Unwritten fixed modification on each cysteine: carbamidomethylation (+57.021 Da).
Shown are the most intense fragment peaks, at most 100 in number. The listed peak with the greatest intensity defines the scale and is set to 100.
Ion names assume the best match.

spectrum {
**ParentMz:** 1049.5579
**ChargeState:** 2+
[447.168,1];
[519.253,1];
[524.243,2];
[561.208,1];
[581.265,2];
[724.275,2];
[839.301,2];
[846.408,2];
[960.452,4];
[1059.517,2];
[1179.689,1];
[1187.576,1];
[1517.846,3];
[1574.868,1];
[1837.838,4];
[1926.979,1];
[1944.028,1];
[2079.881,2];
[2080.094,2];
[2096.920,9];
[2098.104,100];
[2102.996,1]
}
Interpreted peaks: 1179.689 = y13; 1517.846 = y17; 1574.868 = y18; 1944.028 = y22; 524.243 = b6; 581.265 = b7; 1926.979 = y22-NH3; 2098.104 = parent
Top candidate: GPP(+15.99)GAQGPPGSPGPLGIAGLTGAR (outside chance, 35%)
Measured neutral mass: 2097.101 Da

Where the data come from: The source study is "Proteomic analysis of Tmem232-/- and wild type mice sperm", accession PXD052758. This one is from Mus musculus. The study asks how loss of the transmembrane protein TMEM232 causes immotile, malformed sperm and male infertility in mice. Sperm from caudal epididymides of three Tmem232 knockout and three wild-type adult mice were compared by TMT-labelled quantitative proteomics. Recorded for this sample: material: sperm from caudal epididymis; time: 8 weeks old; multiplexed genotypes: Tmem232 knockout and wild type. Cleaved with trypsin. The mass spectrometer was timsTOF Pro. The peak lists were processed by MaxQuant, which moves fragments of known charge to their 1+ m/z.